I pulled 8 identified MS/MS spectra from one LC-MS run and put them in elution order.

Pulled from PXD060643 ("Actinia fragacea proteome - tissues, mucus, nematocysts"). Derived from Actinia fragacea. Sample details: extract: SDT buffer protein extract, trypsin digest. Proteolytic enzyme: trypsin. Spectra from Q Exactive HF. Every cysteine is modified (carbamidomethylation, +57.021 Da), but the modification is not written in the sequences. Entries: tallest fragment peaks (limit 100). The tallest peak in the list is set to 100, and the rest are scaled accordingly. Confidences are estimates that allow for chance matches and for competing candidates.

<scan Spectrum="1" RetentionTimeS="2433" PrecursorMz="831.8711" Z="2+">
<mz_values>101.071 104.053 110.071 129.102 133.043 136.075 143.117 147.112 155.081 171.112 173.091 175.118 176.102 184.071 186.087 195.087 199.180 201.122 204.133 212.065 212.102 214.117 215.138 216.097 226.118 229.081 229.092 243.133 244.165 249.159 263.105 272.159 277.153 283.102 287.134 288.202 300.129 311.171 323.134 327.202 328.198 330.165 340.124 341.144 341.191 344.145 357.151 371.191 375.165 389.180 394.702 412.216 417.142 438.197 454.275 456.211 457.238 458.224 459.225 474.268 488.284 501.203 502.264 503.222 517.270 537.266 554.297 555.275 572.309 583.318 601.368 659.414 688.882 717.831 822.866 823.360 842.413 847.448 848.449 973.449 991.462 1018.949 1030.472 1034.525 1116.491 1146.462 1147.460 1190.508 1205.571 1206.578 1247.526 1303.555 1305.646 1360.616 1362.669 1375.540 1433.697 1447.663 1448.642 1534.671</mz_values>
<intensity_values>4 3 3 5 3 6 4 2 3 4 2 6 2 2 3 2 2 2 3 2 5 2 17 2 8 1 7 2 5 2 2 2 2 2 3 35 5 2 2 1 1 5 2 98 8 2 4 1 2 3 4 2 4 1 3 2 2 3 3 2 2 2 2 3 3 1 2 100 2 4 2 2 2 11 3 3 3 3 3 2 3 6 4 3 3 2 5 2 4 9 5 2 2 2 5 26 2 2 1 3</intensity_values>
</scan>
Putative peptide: QSSLGCGMCVEIHGK 0.90
Modifications: only the fixed ones
Calculated mass: 1661.7324 Da
Precursor error: -2.8 ppm
Matched intensity: 12%
Peak labels: 341.191 -> y(3); 129.102 -> y(1)-H2O; 1247.526 -> y(11); 101.071 -> a(1); 1030.472 -> y(9); 583.318 -> y(5); 842.413 -> y(7); 823.360 -> precursor-NH3²⁺; 1534.671 -> y(14); 133.043 -> imm. C(cam); 110.071 -> imm. H; 204.133 -> y(2); 104.053 -> imm. M; 822.866 -> precursor-H2O²⁺; 454.275 -> y(4); 147.112 -> y(1); 973.449 -> y(8); 1190.508 -> y(10); 456.211 -> b(5)-NH3; 1360.616 -> y(12); 216.097 -> b(2)

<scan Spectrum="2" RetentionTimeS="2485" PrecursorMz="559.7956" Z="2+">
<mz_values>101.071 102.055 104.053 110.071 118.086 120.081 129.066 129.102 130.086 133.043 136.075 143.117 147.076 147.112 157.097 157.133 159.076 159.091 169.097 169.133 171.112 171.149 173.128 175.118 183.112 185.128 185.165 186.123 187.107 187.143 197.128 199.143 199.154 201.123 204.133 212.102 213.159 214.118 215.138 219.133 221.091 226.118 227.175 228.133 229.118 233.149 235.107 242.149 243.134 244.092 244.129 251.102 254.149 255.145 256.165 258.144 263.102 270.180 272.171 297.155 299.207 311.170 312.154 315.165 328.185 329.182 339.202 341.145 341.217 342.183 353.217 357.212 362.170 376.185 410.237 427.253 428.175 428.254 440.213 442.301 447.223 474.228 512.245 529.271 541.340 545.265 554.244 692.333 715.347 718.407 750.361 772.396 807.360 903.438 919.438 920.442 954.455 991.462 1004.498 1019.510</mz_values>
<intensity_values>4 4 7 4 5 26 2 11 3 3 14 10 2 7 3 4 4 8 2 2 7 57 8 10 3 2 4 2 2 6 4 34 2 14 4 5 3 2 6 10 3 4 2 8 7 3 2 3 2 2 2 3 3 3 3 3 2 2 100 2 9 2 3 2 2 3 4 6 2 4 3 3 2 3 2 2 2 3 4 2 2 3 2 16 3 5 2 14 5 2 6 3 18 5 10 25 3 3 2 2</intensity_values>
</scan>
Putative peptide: VVIDFASDPR 0.99
Modifications: none
Calculated mass: 1117.5768 Da
Precursor error: -0.1 ppm
Matched intensity: 52%
Peak labels: 272.171 -> y(2); 171.149 -> a(2); 199.143 -> b(2); 120.081 -> imm. F; 920.442 -> y(8); 807.360 -> y(7); 201.123 -> internal ID-CO; 692.333 -> y(6); 175.118 -> y(1); 229.118 -> internal ID; 545.265 -> y(5); 185.165 -> internal VI-CO; 159.076 -> internal AS; 376.185 -> internal IDF; 474.228 -> y(4); 213.159 -> internal VI; 255.145 -> y(2)-NH3; 263.102 -> internal DF; 235.107 -> internal DF-CO; 447.223 -> internal IDFA; 328.185 -> internal VID; 1019.510 -> y(9); 427.253 -> b(4)

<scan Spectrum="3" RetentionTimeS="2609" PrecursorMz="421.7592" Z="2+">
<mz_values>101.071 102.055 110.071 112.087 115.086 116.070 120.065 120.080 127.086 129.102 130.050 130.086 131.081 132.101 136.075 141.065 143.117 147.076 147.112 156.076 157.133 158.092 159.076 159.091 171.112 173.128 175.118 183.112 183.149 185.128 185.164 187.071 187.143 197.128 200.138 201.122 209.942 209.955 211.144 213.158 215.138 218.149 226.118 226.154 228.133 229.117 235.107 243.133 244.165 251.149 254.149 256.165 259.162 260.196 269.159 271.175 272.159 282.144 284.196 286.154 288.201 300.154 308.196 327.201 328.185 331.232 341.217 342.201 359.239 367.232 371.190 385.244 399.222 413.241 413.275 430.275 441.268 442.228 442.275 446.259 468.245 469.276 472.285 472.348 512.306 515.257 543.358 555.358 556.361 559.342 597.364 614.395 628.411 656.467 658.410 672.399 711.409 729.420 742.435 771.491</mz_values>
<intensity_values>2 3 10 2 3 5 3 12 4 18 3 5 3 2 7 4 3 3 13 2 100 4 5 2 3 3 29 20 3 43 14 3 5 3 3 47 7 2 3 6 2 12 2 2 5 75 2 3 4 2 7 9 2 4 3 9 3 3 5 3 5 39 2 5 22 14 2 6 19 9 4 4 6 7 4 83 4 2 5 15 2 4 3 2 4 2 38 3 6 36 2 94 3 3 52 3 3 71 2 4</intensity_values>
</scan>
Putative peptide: LDALAALR 0.99
Modifications: none
Calculated mass: 841.5022 Da
Precursor error: +2.0 ppm
Matched intensity: 61%
Peak labels: 157.133 -> internal AL-CO; 614.395 -> y(6); 430.275 -> y(4); 229.117 -> b(2); 729.420 -> y(7); 201.122 -> a(2); 185.128 -> internal AL; 300.154 -> b(3); 543.358 -> y(5); 175.118 -> y(1); 359.239 -> y(3); 271.175 -> y(2)-NH3; 256.165 -> internal ALA; 413.241 -> b(4); 159.076 -> internal DA-CO; 288.201 -> y(2); 327.201 -> internal ALAA; 371.190 -> internal DALA; 158.092 -> y(1)-NH3; 385.244 -> a(4); 282.144 -> b(3)-H2O; 187.071 -> internal DA; 272.159 -> a(3); 711.409 -> y(7)-H2O; 112.087 -> imm. R-NH3; 597.364 -> y(6)-NH3

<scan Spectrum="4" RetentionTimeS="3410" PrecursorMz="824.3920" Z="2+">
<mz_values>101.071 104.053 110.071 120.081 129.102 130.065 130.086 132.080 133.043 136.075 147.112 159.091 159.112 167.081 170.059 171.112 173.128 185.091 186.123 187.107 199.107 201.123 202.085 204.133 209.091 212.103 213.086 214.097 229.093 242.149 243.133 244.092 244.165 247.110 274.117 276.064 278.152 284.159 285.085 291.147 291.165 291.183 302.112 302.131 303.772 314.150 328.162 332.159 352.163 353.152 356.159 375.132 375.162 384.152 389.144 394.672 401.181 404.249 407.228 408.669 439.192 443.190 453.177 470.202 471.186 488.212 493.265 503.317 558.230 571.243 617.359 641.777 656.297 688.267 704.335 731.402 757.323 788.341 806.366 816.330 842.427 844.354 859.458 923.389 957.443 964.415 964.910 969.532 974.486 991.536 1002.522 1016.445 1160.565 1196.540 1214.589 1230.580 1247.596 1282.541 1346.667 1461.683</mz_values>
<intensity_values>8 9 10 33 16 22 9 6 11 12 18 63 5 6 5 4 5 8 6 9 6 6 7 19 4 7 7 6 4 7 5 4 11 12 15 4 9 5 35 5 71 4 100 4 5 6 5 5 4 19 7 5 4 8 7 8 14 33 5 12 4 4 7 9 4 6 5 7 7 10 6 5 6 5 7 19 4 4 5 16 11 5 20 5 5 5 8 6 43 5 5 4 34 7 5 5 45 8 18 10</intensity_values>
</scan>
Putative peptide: WDVSWDQNNVISGK 0.99
Modifications: none
Calculated mass: 1646.7689 Da
Precursor error: +0.3 ppm
Matched intensity: 56%
Peak labels: 302.112 -> b(2); 291.165 -> y(3); 159.091 -> imm. W; 1247.596 -> y(11); 974.486 -> y(9); 1160.565 -> y(10); 404.249 -> y(4); 859.458 -> y(8); 731.402 -> y(7); 204.133 -> y(2); 147.112 -> y(1); 1346.667 -> y(12); 129.102 -> y(1)-H2O; 274.117 -> a(2); 401.181 -> b(3); 842.427 -> y(8)-NH3; 1461.683 -> y(13); 187.107 -> y(2)-NH3; 130.086 -> y(1)-NH3; 470.202 -> b(4)-H2O; 101.071 -> imm. Q; 503.317 -> y(5); 389.144 -> internal SWD; 488.212 -> b(4); 186.123 -> y(2)-H2O; 617.359 -> y(6); 201.123 -> internal IS; 1230.580 -> y(11)-NH3; 173.128 -> internal IS-CO; 328.162 -> internal NNV; 229.093 -> internal NN; 244.092 -> internal DQ; 302.131 -> internal DVS

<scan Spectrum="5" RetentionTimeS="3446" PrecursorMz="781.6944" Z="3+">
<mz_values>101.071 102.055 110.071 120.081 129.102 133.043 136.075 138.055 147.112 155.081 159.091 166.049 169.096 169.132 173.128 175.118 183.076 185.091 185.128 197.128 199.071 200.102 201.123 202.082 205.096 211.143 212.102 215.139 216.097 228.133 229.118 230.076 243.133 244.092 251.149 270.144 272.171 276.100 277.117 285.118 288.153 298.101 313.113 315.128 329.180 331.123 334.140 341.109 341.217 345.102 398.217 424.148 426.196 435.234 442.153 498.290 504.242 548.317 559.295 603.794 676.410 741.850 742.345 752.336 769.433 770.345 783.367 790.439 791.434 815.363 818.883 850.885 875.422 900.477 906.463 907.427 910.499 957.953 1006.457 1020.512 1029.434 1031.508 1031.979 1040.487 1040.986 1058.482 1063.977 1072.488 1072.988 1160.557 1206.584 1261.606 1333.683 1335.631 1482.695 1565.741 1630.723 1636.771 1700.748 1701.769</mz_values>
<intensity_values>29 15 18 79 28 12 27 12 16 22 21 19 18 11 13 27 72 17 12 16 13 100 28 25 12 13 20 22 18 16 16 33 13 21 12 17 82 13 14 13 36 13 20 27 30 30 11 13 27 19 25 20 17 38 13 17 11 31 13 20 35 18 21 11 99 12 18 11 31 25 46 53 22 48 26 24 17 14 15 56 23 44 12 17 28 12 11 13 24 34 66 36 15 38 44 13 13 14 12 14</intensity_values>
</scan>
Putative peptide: AQDNTLAM(ox)FEWNDDKLYPR 0.99
Modifications: oxidation on M8
Calculated mass: 2342.0637 Da
Precursor error: -1.0 ppm
Matched intensity: 60%
Peak labels: 200.102 -> b(2); 272.171 -> y(2); 120.081 -> imm. F; 183.076 -> b(2)-NH3; 1206.584 -> y(9); 1020.512 -> y(8); 850.885 -> y(13)²⁺; 818.883 -> y(13)-CH4SO²⁺; 1482.695 -> y(11); 1335.631 -> y(10); 435.234 -> y(3); 676.410 -> y(5); 230.076 -> internal DN; 548.317 -> y(4); 791.434 -> y(6); 331.123 -> internal DNT; 329.180 -> internal NTL; 101.071 -> imm. Q; 1040.986 -> y(17)-CH4SO²⁺ 13C; 136.075 -> imm. Y; 315.128 -> b(3); 175.118 -> y(1); 906.463 -> y(7); 202.082 -> internal DN-CO; 815.363 -> y(12)²⁺; 907.427 -> y(14)²⁺; 1072.988 -> y(17)²⁺ 13C; 215.139 -> internal TL; 742.345 -> y(11)²⁺ 13C; 244.092 -> internal QD; 159.091 -> imm. W; 424.148 -> internal M(ox)FE; 313.113 -> internal DNT-H2O; 603.794 -> y(9)²⁺; 345.102 -> internal NDD; 216.097 -> internal NT; 783.367 -> y(12)-CH4SO²⁺; 741.850 -> y(11)²⁺; 1040.487 -> y(17)-CH4SO²⁺; 197.128 -> internal TL-H2O; 1006.457 -> y(16)-NH3²⁺; 102.055 -> imm. E; 957.953 -> y(15)²⁺; 277.117 -> internal FE; 1636.771 -> y(13)-CH4SO; 1072.488 -> y(17)²⁺; 298.101 -> b(3)-NH3; 185.128 -> internal LA; 1063.977 -> y(17)-NH3²⁺

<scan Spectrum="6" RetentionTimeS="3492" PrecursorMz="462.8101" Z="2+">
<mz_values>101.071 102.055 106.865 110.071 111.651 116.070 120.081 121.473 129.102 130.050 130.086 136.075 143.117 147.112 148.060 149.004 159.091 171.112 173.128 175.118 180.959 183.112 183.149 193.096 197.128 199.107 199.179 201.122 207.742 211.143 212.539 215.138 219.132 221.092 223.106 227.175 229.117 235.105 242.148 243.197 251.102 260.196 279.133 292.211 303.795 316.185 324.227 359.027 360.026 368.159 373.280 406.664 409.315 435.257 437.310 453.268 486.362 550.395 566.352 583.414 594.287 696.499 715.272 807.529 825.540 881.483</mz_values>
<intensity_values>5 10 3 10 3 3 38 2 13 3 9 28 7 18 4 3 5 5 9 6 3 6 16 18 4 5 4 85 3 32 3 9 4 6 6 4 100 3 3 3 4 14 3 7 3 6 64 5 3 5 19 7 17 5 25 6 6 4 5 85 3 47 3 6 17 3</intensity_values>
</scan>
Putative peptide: VEIPLLIK 0.99
Modifications: none
Calculated mass: 923.6056 Da
Precursor error: +0.1 ppm
Matched intensity: 67%
Peak labels: 229.117 -> b(2); 583.414 -> y(5); 201.122 -> a(2); 324.227 -> internal IPL; 696.499 -> y(6); 211.143 -> internal IP; 437.310 -> internal IPLL; 373.280 -> y(3); 147.112 -> y(1); 825.540 -> y(7); 183.149 -> internal IP-CO; 260.196 -> y(2); 129.102 -> y(1)-H2O; 102.055 -> imm. E; 130.086 -> y(1)-NH3; 292.211 -> y(5)²⁺; 486.362 -> y(4); 807.529 -> y(7)-H2O; 453.268 -> internal EIPL; 199.179 -> internal LL-CO; 227.175 -> internal LL

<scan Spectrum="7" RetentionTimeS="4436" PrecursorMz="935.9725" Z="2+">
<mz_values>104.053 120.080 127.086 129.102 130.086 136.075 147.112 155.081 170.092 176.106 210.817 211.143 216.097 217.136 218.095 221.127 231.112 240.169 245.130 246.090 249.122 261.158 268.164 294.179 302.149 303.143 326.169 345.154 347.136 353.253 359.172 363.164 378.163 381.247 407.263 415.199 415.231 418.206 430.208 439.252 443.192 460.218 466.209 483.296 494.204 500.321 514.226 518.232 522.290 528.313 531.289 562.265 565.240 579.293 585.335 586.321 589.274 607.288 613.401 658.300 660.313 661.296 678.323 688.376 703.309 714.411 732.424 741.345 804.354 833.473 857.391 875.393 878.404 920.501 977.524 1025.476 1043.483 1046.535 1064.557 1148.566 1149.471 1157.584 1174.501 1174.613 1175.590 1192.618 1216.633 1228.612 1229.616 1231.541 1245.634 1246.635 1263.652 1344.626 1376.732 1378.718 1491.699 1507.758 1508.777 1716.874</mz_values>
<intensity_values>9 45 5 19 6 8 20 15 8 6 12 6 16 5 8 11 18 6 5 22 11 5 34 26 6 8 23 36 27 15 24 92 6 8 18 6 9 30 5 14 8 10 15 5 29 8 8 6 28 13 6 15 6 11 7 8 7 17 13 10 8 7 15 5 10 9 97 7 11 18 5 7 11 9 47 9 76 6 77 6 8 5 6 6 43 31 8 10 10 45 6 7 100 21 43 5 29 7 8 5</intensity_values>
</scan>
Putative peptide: FTNMLAQSGSTPLDLFK with an M+1 precursor 0.99
Modifications: none
Calculated mass: 1868.9342 Da
Matched intensity: 65%
Peak labels: 1263.652 -> y(12); 732.424 -> y(6); 363.164 -> b(3); 1064.557 -> y(10); 977.524 -> y(9); 120.080 -> imm. F; 1376.732 -> y(13); 1175.590 -> y(11)-NH3; 345.154 -> b(3)-H2O; 1192.618 -> y(11); 494.204 -> b(4); 522.290 -> y(4); 347.136 -> internal TNM; 294.179 -> y(2); 359.172 -> internal NML; 326.169 -> internal PLD; 246.090 -> internal NM; 147.112 -> y(1); 129.102 -> y(1)-H2O; 231.112 -> b(2)-H2O; 407.263 -> y(3); 833.473 -> y(7); 607.288 -> b(5); 216.097 -> internal TN; 466.209 -> a(4); 678.323 -> b(6); 439.252 -> internal PLDL; 579.293 -> a(5); 221.127 -> a(2); 249.122 -> b(2); 460.218 -> internal TNML; 920.501 -> y(8); 104.053 -> imm. M; 714.411 -> y(6)-H2O; 218.095 -> internal NM-CO; 586.321 -> internal PLDLF; 660.313 -> b(6)-H2O; 589.274 -> b(5)-H2O; 1246.635 -> y(12)-NH3; 661.296 -> b(6)-NH3; 1174.613 -> y(11)-H2O; 130.086 -> y(1)-NH3; 1245.634 -> y(12)-H2O; 211.143 -> internal PL; 261.158 -> internal LF; 217.136 -> internal ML-CO; 245.130 -> internal ML; 430.208 -> internal NMLA

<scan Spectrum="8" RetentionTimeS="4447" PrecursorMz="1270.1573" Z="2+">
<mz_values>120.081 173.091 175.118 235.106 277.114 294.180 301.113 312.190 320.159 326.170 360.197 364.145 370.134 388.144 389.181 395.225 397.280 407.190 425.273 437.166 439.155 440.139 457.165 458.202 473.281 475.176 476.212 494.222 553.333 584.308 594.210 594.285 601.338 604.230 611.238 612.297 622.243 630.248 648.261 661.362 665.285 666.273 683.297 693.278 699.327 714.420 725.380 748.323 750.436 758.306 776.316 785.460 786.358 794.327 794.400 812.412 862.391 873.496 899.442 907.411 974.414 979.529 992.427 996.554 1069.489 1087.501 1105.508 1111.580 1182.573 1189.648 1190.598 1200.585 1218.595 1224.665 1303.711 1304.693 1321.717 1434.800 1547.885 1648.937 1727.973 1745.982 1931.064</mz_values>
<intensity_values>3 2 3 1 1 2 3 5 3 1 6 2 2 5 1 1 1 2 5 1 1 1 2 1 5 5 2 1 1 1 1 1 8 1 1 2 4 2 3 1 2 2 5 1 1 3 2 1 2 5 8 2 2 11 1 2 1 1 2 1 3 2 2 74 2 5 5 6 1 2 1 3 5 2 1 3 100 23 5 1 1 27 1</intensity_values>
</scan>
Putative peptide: TAFSSN(deam)GQPTIIPLDPNAIQLGQR 0.98
Modifications: deamidation on N6
Calculated mass: 2538.3078 Da
Precursor error: -3.1 ppm
Matched intensity: 85%
Peak labels: 1321.717 -> y(12); 996.554 -> y(9); 1745.982 -> y(16); 1434.800 -> y(13); 794.327 -> b(8); 601.338 -> y(5); 776.316 -> b(8)-H2O; 1111.580 -> y(10); 360.197 -> y(3); 388.144 -> internal SN(deam)GQ; 1218.595 -> b(12); 1105.508 -> b(11); 1087.501 -> b(11)-H2O; 1547.885 -> y(14); 473.281 -> y(4); 425.273 -> internal PTII; 312.190 -> internal PTI; 120.081 -> imm. F; 175.118 -> y(1); 1200.585 -> b(12)-H2O; 974.414 -> b(10)-H2O; 1304.693 -> y(12)-NH3; 320.159 -> b(3); 714.420 -> y(6); 648.261 -> b(7)-H2O; 301.113 -> internal N(deam)GQ; 407.190 -> b(4); 173.091 -> b(2); 294.180 -> internal PTI-H2O; 1224.665 -> y(11); 476.212 -> b(5)-H2O; 979.529 -> y(9)-NH3; 992.427 -> b(10); 666.273 -> b(7); 785.460 -> y(7); 1648.937 -> y(15); 1727.973 -> y(16)-H2O; 235.106 -> internal FS; 437.166 -> internal FSSN(deam); 1931.064 -> y(18); 389.181 -> b(4)-H2O; 326.170 -> internal PLD; 1303.711 -> y(12)-H2O; 1190.598 -> a(12); 873.496 -> y(16)²⁺; 584.308 -> y(5)-NH3; 494.222 -> b(5); 661.362 -> y(12)²⁺